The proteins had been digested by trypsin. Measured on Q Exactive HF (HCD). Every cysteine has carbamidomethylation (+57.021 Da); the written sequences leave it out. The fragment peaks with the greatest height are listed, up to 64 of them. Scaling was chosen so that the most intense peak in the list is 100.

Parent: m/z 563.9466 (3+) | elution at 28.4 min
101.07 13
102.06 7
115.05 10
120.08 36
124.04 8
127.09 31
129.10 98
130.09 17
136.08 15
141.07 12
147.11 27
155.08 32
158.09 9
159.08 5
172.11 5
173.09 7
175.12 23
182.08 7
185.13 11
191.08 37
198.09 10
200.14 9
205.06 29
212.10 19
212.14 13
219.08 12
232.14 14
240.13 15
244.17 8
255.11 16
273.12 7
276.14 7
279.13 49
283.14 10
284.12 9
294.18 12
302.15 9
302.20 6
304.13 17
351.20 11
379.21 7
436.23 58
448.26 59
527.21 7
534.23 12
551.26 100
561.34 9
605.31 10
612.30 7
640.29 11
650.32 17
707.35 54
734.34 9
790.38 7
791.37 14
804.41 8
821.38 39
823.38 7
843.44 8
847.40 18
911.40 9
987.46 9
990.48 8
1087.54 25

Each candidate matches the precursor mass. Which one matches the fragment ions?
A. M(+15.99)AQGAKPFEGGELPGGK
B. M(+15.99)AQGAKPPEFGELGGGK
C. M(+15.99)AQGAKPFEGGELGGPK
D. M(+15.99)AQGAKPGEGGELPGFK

D, peptide M(+15.99)AQGAKPGEGGELPGFK. Series b and y, matched ions: 6 for A, 5 for B, 7 for C and 9 for D.

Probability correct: 99%
Matched peaks: 147.11: y(1); 294.18: y(2); 351.20: y(3); 448.26: y(4); 561.34: y(5); 990.48: y(10); 1087.54: y(11); 219.08: b(2); 302.15: b(6)^2; 129.10: y(1)-H2O; 130.09: y(1)-NH3; 155.08: b(2)-CH4SO; 283.14: b(3)-CH4SO; 191.08: a(2); 284.12: internal PGE; 527.21: internal PGEGGE; 101.07: immonium Q; 102.06: immonium E; 120.08: immonium F